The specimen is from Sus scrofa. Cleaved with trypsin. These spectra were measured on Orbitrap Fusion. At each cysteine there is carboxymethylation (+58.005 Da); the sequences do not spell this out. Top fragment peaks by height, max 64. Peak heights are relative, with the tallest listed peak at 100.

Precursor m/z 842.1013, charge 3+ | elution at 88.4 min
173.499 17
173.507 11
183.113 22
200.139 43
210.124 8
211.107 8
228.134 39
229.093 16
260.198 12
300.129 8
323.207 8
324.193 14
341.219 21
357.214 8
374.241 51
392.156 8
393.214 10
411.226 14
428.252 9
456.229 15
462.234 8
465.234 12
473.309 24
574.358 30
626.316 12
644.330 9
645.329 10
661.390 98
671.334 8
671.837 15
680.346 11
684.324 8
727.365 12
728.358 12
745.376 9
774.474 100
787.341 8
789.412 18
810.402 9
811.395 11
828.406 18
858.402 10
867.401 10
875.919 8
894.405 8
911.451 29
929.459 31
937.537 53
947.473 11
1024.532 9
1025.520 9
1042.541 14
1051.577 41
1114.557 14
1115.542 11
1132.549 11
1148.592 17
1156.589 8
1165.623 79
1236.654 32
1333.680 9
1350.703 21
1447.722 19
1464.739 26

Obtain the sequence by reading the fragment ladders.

The uncharged mass of the precursor at m/z 842.1013 (3+) is 2523.282 Da.

y series, C-terminal residue first, counted from water plus a proton (19.018):
y2 260.198: +241.180 = a gap, perhaps K + L/I
y3 374.241: +114.043 = N
y4 473.309: +99.068 = V
y5 574.358: +101.049 = T
y6 661.390: +87.032 = S
y7 774.474: +113.084 = L/I
y8 937.537: +163.063 = Y
y9 1051.577: +114.040 = N
y10 1165.623: +114.046 = N
y11 1236.654: +71.031 = A
y12 1350.703: +114.049 = N
y13 1464.739: +114.036 = N
End of the y ladder to MH+: 1059.55 = residues left unassigned

b series from the N-terminal end, starting value H+ (1.007):
b2 228.134: +227.127 = a gap, perhaps A + R, or L/I + N, or Q + V
b3 341.219: +113.085 = L/I
b4 428.252: +87.033 = S
b6 644.330: +216.078 = a gap, perhaps D + T, or E + S
b7 745.376: +101.046 = T
b9 947.473: +202.097 = a gap, perhaps A + M, or T + T

The complement of y 1464.739 lies 113.08 from b 947.473: L/I

What the steps support is <gap 227.127>LS<gap 216.078>T<gap 202.097>LNNANNYLSTVN<gap 241.180>; they leave the rest open. I and L are not distinguished.

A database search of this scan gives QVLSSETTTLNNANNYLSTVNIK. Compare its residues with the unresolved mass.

Gap 227.127 -> QV (227.127)
Gap 216.078 -> SE (216.075)
Gap 202.097 -> TT (202.095)
Gap 241.180 -> IK (241.179)
Calculated mass 2523.282 Da; observed 2523.282 Da.

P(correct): 99%
Matched peaks: {"200.139": "a2", "210.124": "b2-H2O", "211.107": "b2-NH3", "228.134": "b2", "229.093": "internal NN", "260.198": "y2", "300.129": "internal NNA", "323.207": "b3-H2O", "324.193": "b3-NH3", "341.219": "b3", "357.214": "y3-NH3", "374.241": "y3", "392.156": "internal NNY", "411.226": "b4-NH3", "428.252": "b4", "465.234": "internal YLST", "473.309": "y4", "574.358": "y5", "626.316": "b6-H2O", "644.330": "b6", "661.390": "y6", "727.365": "b7-H2O", "745.376": "b7", "774.474": "y7", "789.412": "y14 2+", "828.406": "b8-H2O", "929.459": "b9-H2O", "937.537": "y8", "947.473": "b9", "1042.541": "b10-H2O", "1051.577": "y9", "1148.592": "y10-NH3", "1156.589": "b11-H2O", "1165.623": "y10", "1236.654": "y11", "1333.680": "y12-NH3", "1350.703": "y12", "1447.722": "y13-NH3", "1464.739": "y13"}